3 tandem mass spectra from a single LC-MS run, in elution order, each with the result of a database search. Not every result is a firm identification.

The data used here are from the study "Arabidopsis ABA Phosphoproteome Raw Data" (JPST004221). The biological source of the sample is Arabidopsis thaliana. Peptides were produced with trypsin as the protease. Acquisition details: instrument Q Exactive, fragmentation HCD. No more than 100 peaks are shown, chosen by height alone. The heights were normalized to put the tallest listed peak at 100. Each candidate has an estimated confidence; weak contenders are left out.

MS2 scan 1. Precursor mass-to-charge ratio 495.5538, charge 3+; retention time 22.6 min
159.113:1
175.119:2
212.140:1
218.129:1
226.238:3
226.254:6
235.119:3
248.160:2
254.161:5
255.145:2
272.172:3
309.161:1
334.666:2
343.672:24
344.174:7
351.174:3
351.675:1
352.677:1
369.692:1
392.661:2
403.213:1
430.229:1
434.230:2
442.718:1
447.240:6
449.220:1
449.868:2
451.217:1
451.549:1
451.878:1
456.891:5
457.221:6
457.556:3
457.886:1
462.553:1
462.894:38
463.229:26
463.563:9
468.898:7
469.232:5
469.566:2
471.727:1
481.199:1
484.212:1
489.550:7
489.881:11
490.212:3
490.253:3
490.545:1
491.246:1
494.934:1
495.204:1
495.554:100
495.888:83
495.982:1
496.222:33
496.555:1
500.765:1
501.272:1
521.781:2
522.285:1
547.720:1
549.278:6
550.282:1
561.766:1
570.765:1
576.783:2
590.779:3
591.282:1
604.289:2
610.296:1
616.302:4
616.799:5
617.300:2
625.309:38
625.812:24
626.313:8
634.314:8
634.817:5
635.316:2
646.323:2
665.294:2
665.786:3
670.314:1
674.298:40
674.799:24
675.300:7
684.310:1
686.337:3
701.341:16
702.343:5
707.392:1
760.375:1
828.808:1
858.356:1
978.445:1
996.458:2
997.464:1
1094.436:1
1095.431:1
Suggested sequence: no reliable match

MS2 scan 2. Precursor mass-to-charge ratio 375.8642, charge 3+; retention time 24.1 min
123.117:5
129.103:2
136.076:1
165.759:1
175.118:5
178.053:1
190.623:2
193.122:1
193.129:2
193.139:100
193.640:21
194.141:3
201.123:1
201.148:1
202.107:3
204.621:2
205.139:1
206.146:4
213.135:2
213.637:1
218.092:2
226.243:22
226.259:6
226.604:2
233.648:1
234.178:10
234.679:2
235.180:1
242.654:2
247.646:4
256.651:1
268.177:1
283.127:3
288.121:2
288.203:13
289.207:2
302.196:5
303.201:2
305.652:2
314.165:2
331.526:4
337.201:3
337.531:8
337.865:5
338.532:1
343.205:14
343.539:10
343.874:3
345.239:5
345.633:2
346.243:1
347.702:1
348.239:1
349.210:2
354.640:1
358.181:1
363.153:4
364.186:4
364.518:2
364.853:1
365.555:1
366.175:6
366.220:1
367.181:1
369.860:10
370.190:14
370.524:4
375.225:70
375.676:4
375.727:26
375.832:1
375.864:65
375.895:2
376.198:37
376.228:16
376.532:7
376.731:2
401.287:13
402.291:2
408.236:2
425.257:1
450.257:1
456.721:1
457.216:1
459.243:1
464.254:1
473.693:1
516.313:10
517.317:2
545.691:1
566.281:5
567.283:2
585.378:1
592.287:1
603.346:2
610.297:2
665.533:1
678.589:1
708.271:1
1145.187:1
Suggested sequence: KRS(+79.97)ASDLLR, 98%
Mods: phosphorylation on S3
Elemental formula: C43H81N16O17P
Mass error: +0.4 ppm
Cleavages seen: 6 of 8
Peak labels: 375.864 = precursor^3, 376.198 = precursor^3 M+1, 370.190 = precursor-NH3^3, 343.205 = precursor-H3PO4^3, 401.287 = y3, 288.203 = y2, 343.539 = precursor-H3PO4^3 M+1, 369.860 = precursor-H2O^3, 516.313 = y4, 376.532 = precursor^3 M+2, 175.118 = y1, 363.153 = b6^2, 370.524 = precursor-NH3^3 M+1, 343.874 = precursor-H3PO4^3 M+2, 314.165 = b6-H3PO4^2, 603.346 = y5, 226.604 = b3^2, 213.135 = b4-H3PO4^2, 517.317 = y4 M+1, 218.092 = b3-NH3^2, 402.291 = y3 M+1, 289.207 = y2 M+1, 450.257 = y8-H3PO4^2, 354.640 = b6-NH3^2, 708.271 = b6-NH3, 268.177 = b2-NH3, 256.651 = b5-H3PO4^2, 425.257 = b4-H3PO4, 201.148 = y3^2

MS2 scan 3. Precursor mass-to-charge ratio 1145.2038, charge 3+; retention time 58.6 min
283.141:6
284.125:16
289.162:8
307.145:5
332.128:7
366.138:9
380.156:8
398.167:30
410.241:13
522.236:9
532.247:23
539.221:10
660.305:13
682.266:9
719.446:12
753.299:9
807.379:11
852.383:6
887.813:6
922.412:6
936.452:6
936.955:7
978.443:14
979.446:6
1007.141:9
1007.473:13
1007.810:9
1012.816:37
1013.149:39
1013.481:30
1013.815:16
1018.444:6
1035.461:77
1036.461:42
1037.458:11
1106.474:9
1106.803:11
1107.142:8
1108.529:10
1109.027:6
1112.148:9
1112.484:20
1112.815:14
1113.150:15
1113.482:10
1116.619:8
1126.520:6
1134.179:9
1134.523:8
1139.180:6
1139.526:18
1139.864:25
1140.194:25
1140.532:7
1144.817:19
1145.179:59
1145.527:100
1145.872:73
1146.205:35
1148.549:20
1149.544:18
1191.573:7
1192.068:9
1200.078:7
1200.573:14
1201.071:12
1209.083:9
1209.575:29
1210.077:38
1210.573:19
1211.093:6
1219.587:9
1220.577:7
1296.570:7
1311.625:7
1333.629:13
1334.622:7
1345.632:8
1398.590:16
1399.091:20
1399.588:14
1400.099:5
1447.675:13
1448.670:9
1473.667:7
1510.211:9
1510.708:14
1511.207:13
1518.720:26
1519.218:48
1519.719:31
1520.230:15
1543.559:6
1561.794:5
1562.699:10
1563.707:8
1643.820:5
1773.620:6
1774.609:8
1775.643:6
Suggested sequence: unidentified